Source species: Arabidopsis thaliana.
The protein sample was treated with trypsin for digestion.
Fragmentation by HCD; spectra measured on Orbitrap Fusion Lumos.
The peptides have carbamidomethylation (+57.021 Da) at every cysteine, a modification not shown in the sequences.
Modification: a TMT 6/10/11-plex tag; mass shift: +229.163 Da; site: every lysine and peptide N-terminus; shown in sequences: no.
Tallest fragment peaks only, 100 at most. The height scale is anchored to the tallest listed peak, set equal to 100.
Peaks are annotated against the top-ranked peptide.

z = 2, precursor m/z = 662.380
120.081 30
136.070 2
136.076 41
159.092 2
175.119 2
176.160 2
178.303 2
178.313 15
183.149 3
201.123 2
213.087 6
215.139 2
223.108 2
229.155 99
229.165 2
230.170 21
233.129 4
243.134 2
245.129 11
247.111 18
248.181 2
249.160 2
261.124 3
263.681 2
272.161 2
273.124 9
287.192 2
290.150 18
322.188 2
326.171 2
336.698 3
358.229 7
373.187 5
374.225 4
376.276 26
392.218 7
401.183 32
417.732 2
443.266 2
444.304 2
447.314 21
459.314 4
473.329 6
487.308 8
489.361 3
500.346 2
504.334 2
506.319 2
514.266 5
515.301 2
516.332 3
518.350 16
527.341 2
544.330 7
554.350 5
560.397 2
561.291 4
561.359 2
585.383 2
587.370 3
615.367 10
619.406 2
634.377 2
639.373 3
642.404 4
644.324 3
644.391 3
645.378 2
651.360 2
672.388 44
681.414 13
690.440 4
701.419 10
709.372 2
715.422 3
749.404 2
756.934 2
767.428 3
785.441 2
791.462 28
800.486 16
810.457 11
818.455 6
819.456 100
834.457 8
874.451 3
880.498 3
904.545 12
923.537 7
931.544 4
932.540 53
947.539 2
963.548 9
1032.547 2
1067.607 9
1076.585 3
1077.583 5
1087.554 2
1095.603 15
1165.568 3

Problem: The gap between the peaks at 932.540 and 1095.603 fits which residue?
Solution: The difference is 163.063, which corresponds to tyrosine (Y), residue mass 163.063.

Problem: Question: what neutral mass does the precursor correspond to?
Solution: 1322.745 Da [(m/z − 1.00728) × 2].

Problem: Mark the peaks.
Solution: 229.155 y2 +PL, 392.218 y3 +Y, 287.192 b1 +G, 374.225 b2 +S, 487.308 b3 +I, 544.330 b4 +G, 615.367 b5 +A, 672.388 b6 +G, 819.456 b7 +F, 932.540 b8 +I, 1095.603 b9 +Y, 1077.583 b9-H2O, 459.314 a3, 516.332 a4, 587.370 a5, 644.391 a6, 791.462 a7, 904.545 a8, 1067.607 a9, 201.123 int. SI, 233.129 int. YP-CO, 261.124 int. YP, 120.081 F immonium, 136.076 Y immonium, 230.170 whole tag

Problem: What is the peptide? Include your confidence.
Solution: GSIGAGFIYPL
Conf.: 99%
Not ruled out: nothing close

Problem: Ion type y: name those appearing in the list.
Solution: y2 and y3.

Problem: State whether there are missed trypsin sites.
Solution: Count: 0.

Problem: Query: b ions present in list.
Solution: b1, b2, b3, b4, b5, b6, b7, b8 and b9.

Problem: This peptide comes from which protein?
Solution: Formate--tetrahydrofolate ligase (THFS, Q9SPK5), residues 592 to 602; the same sequence is also encoded elsewhere (other genes: 5).